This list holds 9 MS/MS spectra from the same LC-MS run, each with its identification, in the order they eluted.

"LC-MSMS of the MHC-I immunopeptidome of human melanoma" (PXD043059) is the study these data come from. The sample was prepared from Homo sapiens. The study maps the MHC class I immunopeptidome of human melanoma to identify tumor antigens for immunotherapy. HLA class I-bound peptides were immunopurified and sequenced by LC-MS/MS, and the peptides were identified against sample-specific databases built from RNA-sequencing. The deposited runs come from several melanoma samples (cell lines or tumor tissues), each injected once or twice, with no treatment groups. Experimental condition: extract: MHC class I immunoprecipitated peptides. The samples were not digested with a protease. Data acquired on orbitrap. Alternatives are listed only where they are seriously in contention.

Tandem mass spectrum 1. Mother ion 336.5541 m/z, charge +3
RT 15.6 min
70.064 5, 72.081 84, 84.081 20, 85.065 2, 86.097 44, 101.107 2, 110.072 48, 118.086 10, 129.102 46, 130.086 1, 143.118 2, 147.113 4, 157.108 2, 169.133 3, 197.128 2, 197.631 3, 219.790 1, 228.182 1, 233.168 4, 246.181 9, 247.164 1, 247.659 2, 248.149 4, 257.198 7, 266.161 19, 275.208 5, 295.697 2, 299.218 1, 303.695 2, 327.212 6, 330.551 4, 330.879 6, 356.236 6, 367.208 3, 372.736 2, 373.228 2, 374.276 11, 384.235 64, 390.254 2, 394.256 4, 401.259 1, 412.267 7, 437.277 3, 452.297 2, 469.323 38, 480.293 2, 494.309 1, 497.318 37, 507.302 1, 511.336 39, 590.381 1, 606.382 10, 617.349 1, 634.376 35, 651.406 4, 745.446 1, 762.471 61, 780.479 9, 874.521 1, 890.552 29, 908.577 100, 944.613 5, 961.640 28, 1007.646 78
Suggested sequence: RVAGIHKKV, 0.99
Fragment matches:
72.081 → immonium V
84.081 → immonium K-NH3
86.097 → immonium L/I
101.107 → immonium K
110.072 → immonium H
118.086 → y1
228.182 → a2
246.181 → y2
247.659 → y4-NH3²⁺
257.198 → internal KK
266.161 → internal HK
299.218 → a3
327.212 → b3
330.551 → p-H2O³⁺
330.879 → p-NH3³⁺
367.208 → b4-NH3
372.736 → b7-H2O²⁺
373.228 → b7-NH3²⁺
374.276 → y3
384.235 → b4
394.256 → internal HKK
437.277 → b8-NH3²⁺
469.323 → a5
480.293 → b5-NH3
494.309 → y4-NH3
497.318 → b5
511.336 → y4
606.382 → a6
617.349 → b6-NH3
634.376 → b6
745.446 → b7-NH3
762.471 → b7
1007.646 → p

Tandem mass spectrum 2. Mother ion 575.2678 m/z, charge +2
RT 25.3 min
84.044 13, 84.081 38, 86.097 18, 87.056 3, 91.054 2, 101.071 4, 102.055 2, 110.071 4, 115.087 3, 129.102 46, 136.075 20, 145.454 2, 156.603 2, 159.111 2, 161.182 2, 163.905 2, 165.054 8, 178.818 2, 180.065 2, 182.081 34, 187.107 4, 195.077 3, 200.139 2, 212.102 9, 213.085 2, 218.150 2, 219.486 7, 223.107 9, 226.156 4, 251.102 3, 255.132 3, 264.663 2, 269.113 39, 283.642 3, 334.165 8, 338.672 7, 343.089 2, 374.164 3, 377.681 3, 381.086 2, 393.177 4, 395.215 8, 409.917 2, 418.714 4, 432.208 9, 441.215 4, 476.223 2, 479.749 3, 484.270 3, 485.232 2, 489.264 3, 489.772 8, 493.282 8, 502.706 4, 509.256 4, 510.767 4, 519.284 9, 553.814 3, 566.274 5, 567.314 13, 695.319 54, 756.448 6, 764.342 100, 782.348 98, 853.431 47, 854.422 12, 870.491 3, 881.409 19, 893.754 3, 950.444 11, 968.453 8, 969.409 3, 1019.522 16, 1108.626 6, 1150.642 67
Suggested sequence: RTHNGESVSY, 0.99
Fragment matches:
84.044 → immonium E-H2O
87.056 → immonium N
102.055 → immonium E
110.071 → immonium H
136.075 → immonium Y
159.111 → internal SV-CO
182.081 → y1
187.107 → internal SV
251.102 → y2-H2O
269.113 → y2
283.642 → b5²⁺
395.215 → b3
432.208 → b8-H2O²⁺
441.215 → b8²⁺
476.223 → b9-NH3²⁺
509.256 → b4
566.274 → b5
695.319 → b6
764.342 → b7-H2O
782.348 → b7
881.409 → b8
950.444 → b9-H2O
968.453 → b9

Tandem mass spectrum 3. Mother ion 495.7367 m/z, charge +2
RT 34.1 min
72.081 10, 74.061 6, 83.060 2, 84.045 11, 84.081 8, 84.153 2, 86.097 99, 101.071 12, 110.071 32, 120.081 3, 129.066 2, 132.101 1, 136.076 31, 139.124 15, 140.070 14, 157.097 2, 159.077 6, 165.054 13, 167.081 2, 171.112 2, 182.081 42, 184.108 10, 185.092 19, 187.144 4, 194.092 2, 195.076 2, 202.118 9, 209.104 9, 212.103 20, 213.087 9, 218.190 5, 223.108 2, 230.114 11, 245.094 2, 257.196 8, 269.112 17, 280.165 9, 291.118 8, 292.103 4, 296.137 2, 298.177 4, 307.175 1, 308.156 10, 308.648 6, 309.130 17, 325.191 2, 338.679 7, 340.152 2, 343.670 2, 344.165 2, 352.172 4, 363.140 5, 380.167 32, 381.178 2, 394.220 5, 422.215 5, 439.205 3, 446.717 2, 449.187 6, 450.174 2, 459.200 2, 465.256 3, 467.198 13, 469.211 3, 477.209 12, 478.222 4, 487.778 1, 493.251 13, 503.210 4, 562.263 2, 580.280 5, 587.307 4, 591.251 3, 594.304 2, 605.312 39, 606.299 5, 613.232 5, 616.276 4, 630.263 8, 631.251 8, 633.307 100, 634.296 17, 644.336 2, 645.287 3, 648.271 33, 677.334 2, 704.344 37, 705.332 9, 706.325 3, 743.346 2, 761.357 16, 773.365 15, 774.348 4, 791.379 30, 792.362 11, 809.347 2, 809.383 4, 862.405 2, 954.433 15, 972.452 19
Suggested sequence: QTIGNHASY, 0.99
Fragment matches:
74.061 → immonium T
84.045 → immonium Q-NH3
86.097 → immonium L/I
101.071 → a1
110.071 → immonium H
136.076 → immonium Y
159.077 → internal AS
171.112 → internal IG
182.081 → y1
202.118 → a2
209.104 → internal HA
212.103 → b2-H2O
213.087 → b2-NH3
230.114 → b2
269.112 → y2
296.137 → internal HAS
309.130 → internal GNH
325.191 → b3-H2O
340.152 → y3
380.167 → internal GNHA
381.178 → y7²⁺
422.215 → internal IGNH
459.200 → y4-H2O
477.209 → y4
591.251 → y5
630.263 → y6-H2O
631.251 → y6-NH3
633.307 → b6-H2O
634.296 → b6-NH3
648.271 → y6
704.344 → b7-H2O
705.332 → b7-NH3
743.346 → y7-H2O
761.357 → y7
791.379 → b8-H2O
792.362 → b8-NH3
809.383 → b8
862.405 → y8

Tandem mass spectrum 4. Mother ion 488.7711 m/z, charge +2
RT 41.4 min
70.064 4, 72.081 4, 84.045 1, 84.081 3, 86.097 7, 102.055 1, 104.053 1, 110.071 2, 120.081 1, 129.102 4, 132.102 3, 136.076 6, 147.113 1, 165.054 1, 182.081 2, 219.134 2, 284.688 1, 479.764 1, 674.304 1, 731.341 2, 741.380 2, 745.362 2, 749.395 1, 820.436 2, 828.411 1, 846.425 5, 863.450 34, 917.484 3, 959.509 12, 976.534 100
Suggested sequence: RAALRSCSL, 0.90
Fragment matches:
86.097 → immonium L/I
132.102 → y1
219.134 → y2
284.688 → b5²⁺
479.764 → p-H2O²⁺
741.380 → b7-NH3
749.395 → y7
820.436 → y8
828.411 → b8-NH3
976.534 → p

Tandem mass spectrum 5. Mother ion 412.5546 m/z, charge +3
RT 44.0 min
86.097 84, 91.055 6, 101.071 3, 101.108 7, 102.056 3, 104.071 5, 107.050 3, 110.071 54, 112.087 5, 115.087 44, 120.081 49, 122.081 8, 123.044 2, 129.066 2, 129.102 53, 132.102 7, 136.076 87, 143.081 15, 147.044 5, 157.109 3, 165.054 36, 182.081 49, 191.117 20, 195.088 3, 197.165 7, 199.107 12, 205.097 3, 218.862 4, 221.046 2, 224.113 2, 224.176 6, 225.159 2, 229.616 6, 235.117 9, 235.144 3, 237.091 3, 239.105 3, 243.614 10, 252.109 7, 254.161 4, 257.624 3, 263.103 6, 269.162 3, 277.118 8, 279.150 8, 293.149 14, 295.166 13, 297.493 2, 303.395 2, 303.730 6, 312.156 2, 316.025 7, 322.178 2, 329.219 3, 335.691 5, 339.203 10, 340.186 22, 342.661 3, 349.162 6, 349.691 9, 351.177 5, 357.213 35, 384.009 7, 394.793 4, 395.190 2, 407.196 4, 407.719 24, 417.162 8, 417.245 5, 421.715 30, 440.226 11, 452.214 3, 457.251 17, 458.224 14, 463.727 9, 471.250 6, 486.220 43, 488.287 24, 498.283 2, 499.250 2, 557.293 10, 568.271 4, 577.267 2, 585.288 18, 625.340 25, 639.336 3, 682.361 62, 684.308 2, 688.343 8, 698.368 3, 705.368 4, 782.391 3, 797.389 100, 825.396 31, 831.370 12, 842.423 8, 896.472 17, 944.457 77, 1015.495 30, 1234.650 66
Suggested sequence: KLDPHNHVLY, 0.99
Fragment matches:
86.097 → immonium L/I
101.108 → a1
110.071 → immonium H
136.076 → immonium Y
182.081 → y1
224.176 → b2-H2O
225.159 → b2-NH3
295.166 → y2
329.219 → a3
339.203 → b3-H2O
340.186 → b3-NH3
349.162 → internal PHN
351.177 → internal NHV
357.213 → b3
421.715 → b7²⁺
440.226 → y7²⁺
471.250 → b8²⁺
486.220 → internal PHNH
585.288 → internal PHNHV
688.343 → b6-NH3
698.368 → internal PHNHVL
705.368 → b6
782.391 → y6
825.396 → b7-NH3
842.423 → b7

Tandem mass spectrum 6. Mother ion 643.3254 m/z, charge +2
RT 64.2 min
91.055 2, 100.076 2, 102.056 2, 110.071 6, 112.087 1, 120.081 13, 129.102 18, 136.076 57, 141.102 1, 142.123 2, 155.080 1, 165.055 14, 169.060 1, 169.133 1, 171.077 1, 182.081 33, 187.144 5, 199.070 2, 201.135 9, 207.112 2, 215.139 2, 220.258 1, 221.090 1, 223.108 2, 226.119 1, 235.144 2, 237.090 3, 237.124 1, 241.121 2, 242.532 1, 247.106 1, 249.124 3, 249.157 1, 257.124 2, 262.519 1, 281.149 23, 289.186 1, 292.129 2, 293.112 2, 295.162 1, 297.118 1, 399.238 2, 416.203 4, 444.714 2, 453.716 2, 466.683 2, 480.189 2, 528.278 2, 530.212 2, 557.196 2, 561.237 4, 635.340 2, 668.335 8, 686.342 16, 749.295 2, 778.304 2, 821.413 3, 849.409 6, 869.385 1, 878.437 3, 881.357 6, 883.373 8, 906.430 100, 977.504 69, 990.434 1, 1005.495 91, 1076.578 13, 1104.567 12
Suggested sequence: RIEEGTYGVVY, 0.99
Fragment matches:
102.056 → immonium E
112.087 → immonium R-NH3
136.076 → immonium Y
182.081 → y1
221.090 → internal YG
281.149 → y2
399.238 → b3
416.203 → b7-H2O²⁺
444.714 → b8-H2O²⁺
453.716 → b8²⁺
528.278 → b4
668.335 → b6-H2O
686.342 → b6
821.413 → a7
849.409 → b7
878.437 → a8
906.430 → b8
977.504 → a9
1005.495 → b9
1076.578 → a10
1104.567 → b10

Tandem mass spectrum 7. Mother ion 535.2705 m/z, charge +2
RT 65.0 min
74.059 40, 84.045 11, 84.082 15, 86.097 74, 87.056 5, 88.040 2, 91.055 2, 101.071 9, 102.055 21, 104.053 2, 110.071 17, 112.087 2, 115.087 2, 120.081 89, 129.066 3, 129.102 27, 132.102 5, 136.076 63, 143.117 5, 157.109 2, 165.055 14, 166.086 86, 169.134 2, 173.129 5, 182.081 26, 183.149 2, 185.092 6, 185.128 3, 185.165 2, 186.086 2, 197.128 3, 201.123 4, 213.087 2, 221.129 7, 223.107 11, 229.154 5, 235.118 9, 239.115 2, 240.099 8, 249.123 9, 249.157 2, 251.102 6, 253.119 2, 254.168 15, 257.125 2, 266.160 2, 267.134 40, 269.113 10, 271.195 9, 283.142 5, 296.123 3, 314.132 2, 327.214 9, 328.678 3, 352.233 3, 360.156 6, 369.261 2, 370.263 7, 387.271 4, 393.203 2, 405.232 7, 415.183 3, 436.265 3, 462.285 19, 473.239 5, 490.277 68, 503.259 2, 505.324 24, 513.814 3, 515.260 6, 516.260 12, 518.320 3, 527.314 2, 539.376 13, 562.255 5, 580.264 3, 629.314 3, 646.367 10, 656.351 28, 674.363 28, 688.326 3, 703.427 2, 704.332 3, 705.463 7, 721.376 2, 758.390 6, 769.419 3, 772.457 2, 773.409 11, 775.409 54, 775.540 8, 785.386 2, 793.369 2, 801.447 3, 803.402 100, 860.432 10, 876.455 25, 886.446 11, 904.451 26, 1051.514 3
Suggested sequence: RGIYPSETF, 0.90
Fragment matches:
74.059 → immonium T
84.045 → immonium E-H2O
86.097 → immonium L/I
102.055 → immonium E
112.087 → immonium R-NH3
120.081 → immonium F
136.076 → immonium Y
166.086 → y1
185.092 → internal PS
249.123 → y2-H2O
267.134 → y2
327.214 → b3
328.678 → b6-H2O²⁺
393.203 → b7-H2O²⁺
415.183 → internal PSET
462.285 → a4
490.277 → b4
562.255 → y5-H2O
580.264 → y5
646.367 → a6
656.351 → b6-H2O
674.363 → b6
775.409 → a7
803.402 → b7
876.455 → a8
886.446 → b8-H2O
904.451 → b8

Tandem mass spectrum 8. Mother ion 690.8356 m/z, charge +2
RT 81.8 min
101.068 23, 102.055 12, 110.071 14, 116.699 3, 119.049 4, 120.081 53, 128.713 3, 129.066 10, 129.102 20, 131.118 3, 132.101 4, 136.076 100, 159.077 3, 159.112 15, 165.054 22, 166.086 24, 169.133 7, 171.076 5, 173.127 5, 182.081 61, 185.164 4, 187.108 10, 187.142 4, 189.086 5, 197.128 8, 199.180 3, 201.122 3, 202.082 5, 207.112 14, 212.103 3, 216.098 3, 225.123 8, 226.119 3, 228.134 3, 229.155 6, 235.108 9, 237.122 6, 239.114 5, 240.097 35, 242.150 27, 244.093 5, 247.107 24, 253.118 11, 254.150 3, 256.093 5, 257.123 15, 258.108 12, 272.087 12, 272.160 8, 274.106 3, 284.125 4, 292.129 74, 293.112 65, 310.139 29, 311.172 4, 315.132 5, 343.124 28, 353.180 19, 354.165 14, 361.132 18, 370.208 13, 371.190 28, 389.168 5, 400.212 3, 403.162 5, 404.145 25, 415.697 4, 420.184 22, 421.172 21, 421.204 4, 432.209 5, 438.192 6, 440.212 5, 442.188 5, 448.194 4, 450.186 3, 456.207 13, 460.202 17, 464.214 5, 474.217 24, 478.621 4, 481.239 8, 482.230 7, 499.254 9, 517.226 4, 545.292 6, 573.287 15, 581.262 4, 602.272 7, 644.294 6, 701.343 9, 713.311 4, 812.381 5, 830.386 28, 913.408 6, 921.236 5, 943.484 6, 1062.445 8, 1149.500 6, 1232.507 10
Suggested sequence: VSDSALQELQQY, 0.99
Fragment matches:
102.055 → immonium E
136.076 → immonium Y
159.112 → a2
182.081 → y1
187.108 → b2
254.150 → internal SAL-H2O
272.160 → internal SAL
284.125 → b3-H2O
292.129 → y2-H2O
293.112 → y2-NH3
310.139 → y2
353.180 → internal LQE-H2O
361.132 → internal SDSA
370.208 → internal LQQ
371.190 → internal LQE
389.168 → b4
420.184 → y3-H2O
421.172 → y3-NH3
432.209 → a5
438.192 → y3
442.188 → b5-H2O
460.202 → b5
499.254 → internal QELQ
545.292 → a6
573.287 → b6
701.343 → b7
812.381 → b8-H2O
830.386 → b8
943.484 → b9

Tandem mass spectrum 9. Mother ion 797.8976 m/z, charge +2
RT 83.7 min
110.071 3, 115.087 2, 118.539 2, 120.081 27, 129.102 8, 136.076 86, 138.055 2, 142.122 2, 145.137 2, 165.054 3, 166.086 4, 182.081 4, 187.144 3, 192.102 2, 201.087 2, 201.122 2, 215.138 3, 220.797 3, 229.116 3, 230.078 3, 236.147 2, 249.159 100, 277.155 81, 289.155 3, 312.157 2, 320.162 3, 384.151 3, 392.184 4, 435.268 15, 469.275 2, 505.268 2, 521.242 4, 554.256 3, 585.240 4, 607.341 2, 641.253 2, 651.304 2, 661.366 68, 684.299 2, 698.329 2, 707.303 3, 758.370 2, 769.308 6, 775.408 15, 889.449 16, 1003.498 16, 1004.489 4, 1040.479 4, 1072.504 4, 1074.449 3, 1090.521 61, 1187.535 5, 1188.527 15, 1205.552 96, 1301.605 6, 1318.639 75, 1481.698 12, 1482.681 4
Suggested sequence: IYIDSNNNPERFL, 0.99
Fragment matches:
120.081 → immonium F
136.076 → immonium Y
201.122 → internal ID-CO
229.116 → internal ID
249.159 → a2
277.155 → b2
392.184 → internal YID
435.268 → y3
505.268 → b4
651.304 → y11-NH3²⁺
661.366 → y5
758.370 → y6-NH3
775.408 → y6
889.449 → y7
1003.498 → y8
1072.504 → y9-H2O
1090.521 → y9
1187.535 → y10-H2O
1188.527 → y10-NH3
1205.552 → y10
1301.605 → y11-NH3
1318.639 → y11
1481.698 → y12